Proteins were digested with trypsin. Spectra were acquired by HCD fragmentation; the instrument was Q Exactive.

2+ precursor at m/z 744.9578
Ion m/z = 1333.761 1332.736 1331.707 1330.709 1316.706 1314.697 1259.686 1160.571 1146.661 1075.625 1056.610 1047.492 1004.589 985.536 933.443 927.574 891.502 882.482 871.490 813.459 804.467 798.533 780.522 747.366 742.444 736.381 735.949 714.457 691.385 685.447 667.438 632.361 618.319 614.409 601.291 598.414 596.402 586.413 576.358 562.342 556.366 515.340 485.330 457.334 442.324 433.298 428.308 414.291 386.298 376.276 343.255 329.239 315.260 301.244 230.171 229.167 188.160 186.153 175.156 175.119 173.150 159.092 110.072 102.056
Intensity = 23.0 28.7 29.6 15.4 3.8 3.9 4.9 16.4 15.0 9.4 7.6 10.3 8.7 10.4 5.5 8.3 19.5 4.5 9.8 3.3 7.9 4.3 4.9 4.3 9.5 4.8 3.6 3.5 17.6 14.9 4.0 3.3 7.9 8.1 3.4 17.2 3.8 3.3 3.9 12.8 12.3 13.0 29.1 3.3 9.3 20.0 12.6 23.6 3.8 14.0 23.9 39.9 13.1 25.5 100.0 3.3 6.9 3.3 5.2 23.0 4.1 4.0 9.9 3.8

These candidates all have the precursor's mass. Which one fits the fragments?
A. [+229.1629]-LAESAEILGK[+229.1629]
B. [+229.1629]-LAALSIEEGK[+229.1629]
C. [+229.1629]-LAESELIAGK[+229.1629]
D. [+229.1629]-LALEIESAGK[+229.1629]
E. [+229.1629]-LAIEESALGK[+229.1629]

Pick B, [+229.1629]-LAALSIEEGK[+229.1629]. Matching b and y ions: 7 for A, 17 for B, 7 for C, 7 for D and 7 for E.

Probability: 0.99
Explained peaks:
* 376.276 = y1
* 433.298 = y2
* 562.342 = y3
* 691.385 = y4
* 804.467 = y5
* 891.502 = y6
* 1004.589 = y7
* 1075.625 = y8
* 1146.661 = y9
* 343.255 = b1
* 414.291 = b2
* 485.330 = b3
* 598.414 = b4
* 685.447 = b5
* 798.533 = b6
* 927.574 = b7
* 1056.610 = b8
* 667.438 = b5-H2O
* 780.522 = b6-H2O
* 315.260 = a1
* 386.298 = a2
* 457.334 = a3
* 735.949 = precursor-H2O++
* 102.056 = imm. E
* 230.171 = tag ion